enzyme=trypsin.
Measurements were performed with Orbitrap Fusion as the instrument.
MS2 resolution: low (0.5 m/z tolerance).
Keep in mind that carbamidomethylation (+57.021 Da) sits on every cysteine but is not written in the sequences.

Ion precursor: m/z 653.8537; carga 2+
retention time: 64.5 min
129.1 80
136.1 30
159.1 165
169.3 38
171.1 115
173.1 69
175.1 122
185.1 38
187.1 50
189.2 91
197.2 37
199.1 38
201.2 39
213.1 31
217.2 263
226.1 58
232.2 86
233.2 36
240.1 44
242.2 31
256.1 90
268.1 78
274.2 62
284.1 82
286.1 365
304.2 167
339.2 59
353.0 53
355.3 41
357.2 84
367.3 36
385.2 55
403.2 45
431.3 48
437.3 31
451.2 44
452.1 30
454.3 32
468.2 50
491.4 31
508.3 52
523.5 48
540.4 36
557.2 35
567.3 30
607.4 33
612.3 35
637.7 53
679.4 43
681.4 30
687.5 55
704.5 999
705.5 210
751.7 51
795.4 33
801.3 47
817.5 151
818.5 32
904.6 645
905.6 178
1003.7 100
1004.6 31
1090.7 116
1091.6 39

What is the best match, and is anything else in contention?
TDSVSLPVAYVR - 99%

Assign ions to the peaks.
136.1 imm(Y)
175.1 y1
189.2 a2
199.1 b2-H2O
217.2 b2
274.2 y2
286.1 b3-H2O
304.2 b3
385.2 b4-H2O
403.2 b4
437.3 y3
491.4 y4-NH3
508.3 y4
607.4 y5
687.5 y6-NH3
704.5 y6
705.5 y6 iso1
817.5 y7
818.5 y7 iso1
904.6 y8
905.6 y8 iso1
1003.7 y9
1004.6 y9 iso1
1090.7 y10
1091.6 y10 iso1

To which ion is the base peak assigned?
For m/z 704.5, the assignment is y6: the last 6 residues (PVAYVR), charge 1+.